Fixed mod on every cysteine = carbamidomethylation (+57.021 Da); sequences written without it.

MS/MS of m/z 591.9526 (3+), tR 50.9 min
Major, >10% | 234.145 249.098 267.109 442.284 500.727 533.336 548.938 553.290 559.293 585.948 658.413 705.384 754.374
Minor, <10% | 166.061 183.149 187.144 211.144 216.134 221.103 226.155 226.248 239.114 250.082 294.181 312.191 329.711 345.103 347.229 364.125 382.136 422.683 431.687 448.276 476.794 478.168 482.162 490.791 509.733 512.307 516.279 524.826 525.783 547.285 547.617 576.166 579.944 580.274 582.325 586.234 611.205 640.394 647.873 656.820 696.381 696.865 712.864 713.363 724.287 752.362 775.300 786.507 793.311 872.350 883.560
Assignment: EHDNDLS(+79.97)PKPITLSK
Probability correct: 99%
Chemical formula: C73H121N20O29P
Theoretical neutral mass: 1772.8346 Da
Bonds covered: 11 of 14
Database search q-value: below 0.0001
Precursor neutral mass: 1772.836 Da
Peak annotations:
  234.145 y2 +SK
  347.229 y3 +L
  448.276 y4 +T
  658.413 y6 +PI
  329.711 y6^2+
  786.507 y7 +K
  883.560 y8 +P
  442.284 y8^2+
  525.783 y9^2+ +S(+79.97)
  582.325 y10^2+ +L
  696.865 y12^2+ +ND
  754.374 y13^2+ +D
  548.938 y14^3+ +H
  267.109 b2 +EH
  382.136 b3 +D
  611.205 b5 +ND
  724.287 b6 +L
  216.134 y2-18
  476.794 y9-98^2+
  533.336 y10-98^2+
  647.873 y12-98^2+
  705.384 y13-98^2+
  249.098 b2-18
  364.125 b3-18
  478.168 b4-18
  793.311 b7-98
  509.733 b9-98^2+
  239.114 a2
  559.293 precursor-98^3+
  585.948 precursor-18^3+
  183.149 int. PI-28
  211.144 int. PI
  226.155 int. PK
  294.181 int. PIT-18
  312.191 int. PIT
  345.103 int. DND
  482.162 int. HDND
  512.307 int. PITLS

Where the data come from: Sample: Arabidopsis thaliana. The sample: strain: Col-0; genotype: wild type; material: root; treatment: abscisic acid (ABA); dose: 50 µM; time: 0 min; extract: phosphopeptide enrichment (HAMMOC). The peptides come from proteins digested with trypsin. How were the spectra acquired? On Q Exactive, using HCD.